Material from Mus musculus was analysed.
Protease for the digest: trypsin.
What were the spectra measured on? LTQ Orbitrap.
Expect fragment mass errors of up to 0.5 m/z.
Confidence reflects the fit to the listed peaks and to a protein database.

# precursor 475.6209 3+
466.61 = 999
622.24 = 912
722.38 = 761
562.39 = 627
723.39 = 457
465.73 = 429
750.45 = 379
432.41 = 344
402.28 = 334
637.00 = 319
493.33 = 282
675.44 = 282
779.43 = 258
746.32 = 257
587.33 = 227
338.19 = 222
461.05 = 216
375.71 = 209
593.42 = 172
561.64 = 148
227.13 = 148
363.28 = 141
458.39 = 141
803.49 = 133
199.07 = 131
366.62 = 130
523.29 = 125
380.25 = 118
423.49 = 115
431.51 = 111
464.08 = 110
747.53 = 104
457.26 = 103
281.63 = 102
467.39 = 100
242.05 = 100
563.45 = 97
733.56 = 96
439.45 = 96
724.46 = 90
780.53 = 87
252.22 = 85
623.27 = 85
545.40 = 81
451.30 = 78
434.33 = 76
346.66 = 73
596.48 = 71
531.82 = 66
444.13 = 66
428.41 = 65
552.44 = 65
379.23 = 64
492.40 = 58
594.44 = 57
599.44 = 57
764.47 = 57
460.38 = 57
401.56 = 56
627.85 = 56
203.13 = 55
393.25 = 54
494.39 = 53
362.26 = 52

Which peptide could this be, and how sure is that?
#1 K[Label:13C(6)]VEAQLQELQVK[Label:13C(6)] (confidence 99%)

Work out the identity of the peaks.
466.61 -> b8(2+); 622.24 -> y5; 562.39 -> b5; 750.45 -> y6; 432.41 -> y7(2+); 402.28 -> b7(2+); 637.00 -> b11(2+); 493.33 -> y4; 675.44 -> b6; 587.33 -> b10(2+) or y10-H2O(2+); 338.19 -> b6(2+); 375.71 -> y6(2+); 363.28 -> b3; 803.49 -> b7; 380.25 -> y3; 563.45 -> b5 13C; 252.22 -> y2; 623.27 -> y5 13C; 434.33 -> b4; 596.48 -> y10(2+); 531.82 -> y9(2+); 627.85 -> b11-H2O(2+); 393.25 -> b7-H2O(2+); 494.39 -> y4 13C; 362.26 -> y3-H2O

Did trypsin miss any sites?
None present.

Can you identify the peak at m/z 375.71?
Ion y6(2+) is the peak at m/z 375.71: the last 6 residues (QELQVK), charge 2+.

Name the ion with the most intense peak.
It is b8(2+) at m/z 466.61: the first 8 residues (KVEAQLQE), charge 2+.

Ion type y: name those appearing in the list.
y2, y3, y4, y5, y6, y7, y9 and y10.